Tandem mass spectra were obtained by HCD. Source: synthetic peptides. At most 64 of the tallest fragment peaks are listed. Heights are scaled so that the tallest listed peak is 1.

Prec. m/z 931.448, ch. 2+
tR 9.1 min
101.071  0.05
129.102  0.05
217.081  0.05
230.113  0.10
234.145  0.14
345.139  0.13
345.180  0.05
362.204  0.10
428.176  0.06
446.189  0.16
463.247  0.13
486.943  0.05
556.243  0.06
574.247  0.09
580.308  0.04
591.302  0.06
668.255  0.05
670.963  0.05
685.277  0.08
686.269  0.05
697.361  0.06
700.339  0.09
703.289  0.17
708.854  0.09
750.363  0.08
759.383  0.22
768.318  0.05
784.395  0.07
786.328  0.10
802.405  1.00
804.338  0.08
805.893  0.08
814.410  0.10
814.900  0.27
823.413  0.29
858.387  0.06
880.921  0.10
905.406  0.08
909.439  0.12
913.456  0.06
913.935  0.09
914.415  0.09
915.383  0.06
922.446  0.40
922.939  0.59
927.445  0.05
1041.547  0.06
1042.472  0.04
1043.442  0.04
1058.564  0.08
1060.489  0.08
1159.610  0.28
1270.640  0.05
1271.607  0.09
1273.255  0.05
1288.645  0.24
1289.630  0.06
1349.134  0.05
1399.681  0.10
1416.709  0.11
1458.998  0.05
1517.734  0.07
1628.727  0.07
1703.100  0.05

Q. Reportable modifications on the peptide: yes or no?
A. No reportable modification.

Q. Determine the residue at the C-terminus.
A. Lysine (K).

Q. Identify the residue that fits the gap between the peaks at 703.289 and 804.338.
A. gap=101.049; residue=threonine (T); residue mass=101.048

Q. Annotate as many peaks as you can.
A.
m/z 234.145: y2+ +SK
m/z 362.204: y3+ +Q
m/z 463.247: y4+ +T
m/z 591.302: y5+ +Q
m/z 802.405: y7+ +PN
m/z 1058.564: y9+ +QK
m/z 1159.610: y10+ +T
m/z 580.308: y10++
m/z 1288.645: y11+ +E
m/z 1416.709: y12+ +Q
m/z 708.854: y12++
m/z 1517.734: y13+ +T
m/z 759.383: y13++
m/z 823.413: y14++ +Q
m/z 880.921: y15++ +D
m/z 217.081: b2+ +TD
m/z 345.139: b3+ +Q
m/z 446.189: b4+ +T
m/z 574.247: b5+ +Q
m/z 703.289: b6+ +E
m/z 804.338: b7+ +T
m/z 1060.489: b9+ +QK
m/z 1271.607: b11+ +PN
m/z 700.339: b12++ +Q
m/z 1628.727: b14+ +TQ
m/z 858.387: b15++ +S
m/z 129.102: y1-H2O+
m/z 345.180: y3-NH3+
m/z 784.395: y7-H2O+
m/z 913.456: y8-NH3+
m/z 1041.547: y9-NH3+
m/z 1270.640: y11-H2O+
m/z 1399.681: y12-NH3+
m/z 750.363: y13-H2O++
m/z 814.410: y14-H2O++
m/z 814.900: y14-NH3++
m/z 428.176: b4-H2O+
m/z 556.243: b5-H2O+
m/z 685.277: b6-H2O+
m/z 686.269: b6-NH3+
m/z 786.328: b7-H2O+
m/z 915.383: b8-NH3+
m/z 1042.472: b9-H2O+
m/z 922.446: parent-H2O++
m/z 922.939: parent-NH3++
m/z 230.113: QT internal
m/z 101.071: imm(Q)

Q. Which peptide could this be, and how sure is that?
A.
1) TDQTQETQKPNQTQSK	high

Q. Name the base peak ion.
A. What appears at m/z 802.405 is y7+, namely the last 7 residues (PNQTQSK), charge 1+.

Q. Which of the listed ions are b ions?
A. b2, b3, b4, b5, b6, b7, b9, b11, b12, b14 and b15.

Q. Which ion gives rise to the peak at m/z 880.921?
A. At m/z 880.921: y15++, corresponding to the last 15 residues (DQTQETQKPNQTQSK), charge 2+.

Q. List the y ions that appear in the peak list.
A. y2, y3, y4, y5, y7, y9, y10, y11, y12, y13, y14 and y15.